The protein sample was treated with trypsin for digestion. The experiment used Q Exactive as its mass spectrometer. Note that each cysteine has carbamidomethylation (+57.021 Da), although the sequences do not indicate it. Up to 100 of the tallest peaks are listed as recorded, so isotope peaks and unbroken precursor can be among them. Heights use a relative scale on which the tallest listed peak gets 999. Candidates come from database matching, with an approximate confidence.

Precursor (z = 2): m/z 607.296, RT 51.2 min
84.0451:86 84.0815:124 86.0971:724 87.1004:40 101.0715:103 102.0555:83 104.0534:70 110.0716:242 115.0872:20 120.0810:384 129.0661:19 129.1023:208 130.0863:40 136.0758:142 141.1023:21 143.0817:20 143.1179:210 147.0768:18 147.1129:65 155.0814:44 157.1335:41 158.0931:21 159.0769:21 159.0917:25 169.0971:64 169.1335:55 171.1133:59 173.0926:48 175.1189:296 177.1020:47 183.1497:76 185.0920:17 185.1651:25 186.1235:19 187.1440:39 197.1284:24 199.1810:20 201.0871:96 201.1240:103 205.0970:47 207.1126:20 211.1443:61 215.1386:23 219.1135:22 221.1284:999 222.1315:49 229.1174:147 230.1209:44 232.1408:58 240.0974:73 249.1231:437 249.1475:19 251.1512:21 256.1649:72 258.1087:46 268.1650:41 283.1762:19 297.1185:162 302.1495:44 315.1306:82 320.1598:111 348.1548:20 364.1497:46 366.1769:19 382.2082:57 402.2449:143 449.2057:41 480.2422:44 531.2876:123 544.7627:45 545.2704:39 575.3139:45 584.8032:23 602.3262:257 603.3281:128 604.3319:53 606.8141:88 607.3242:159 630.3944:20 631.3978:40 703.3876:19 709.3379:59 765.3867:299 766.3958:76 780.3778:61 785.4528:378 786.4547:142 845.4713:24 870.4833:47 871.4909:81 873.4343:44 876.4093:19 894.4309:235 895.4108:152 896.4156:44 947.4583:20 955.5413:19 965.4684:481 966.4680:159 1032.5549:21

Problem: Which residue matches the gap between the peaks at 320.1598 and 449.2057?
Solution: The gap comes to 129.0459. The residue that fits is glutamate (E), residue mass 129.0426.

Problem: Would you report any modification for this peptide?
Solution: No, nothing to report.

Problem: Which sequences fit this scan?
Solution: TFAEYAEGLGR (0.99)

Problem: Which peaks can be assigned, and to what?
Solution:
* 175.1189 = y1
* 232.1408 = y2
* 402.2449 = y4
* 531.2876 = y5
* 602.3262 = y6
* 765.3867 = y7
* 894.4309 = y8
* 965.4684 = y9
* 249.1231 = b2
* 320.1598 = b3
* 449.2057 = b4
* 158.0931 = y1-NH3
* 947.4583 = y9-H2O
* 302.1495 = b3-H2O
* 221.1284 = a2
* 143.1179 = internal-GL-CO
* 171.1133 = internal-GL
* 173.0926 = internal-AE-CO
* 201.0871 = internal-AE
* 219.1135 = internal-FA
* 240.0974 = internal-AEG-H2O
* 258.1087 = internal-AEG
* 348.1548 = internal-FAE
* 364.1497 = internal-AEY
* 84.0451 = immonium E-H2O
* 86.0971 = immonium L/I
* 102.0555 = immonium E
* 120.0810 = immonium F
* 136.0758 = immonium Y
* 87.1004 = immonium L/I iso1
* 222.1315 = a2 iso1
* 603.3281 = y6 iso1
* 604.3319 = y6 iso2
* 766.3958 = y7 iso1
* 966.4680 = y9 iso1

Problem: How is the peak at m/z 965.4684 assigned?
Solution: m/z 965.4684 represents y9, namely the last 9 residues (AEYAEGLGR), charge 1+.

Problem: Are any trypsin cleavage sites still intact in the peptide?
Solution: No.

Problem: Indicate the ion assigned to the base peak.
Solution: The peak at m/z 221.1284 is a2: the first 2 residues (TF), charge 1+, minus CO.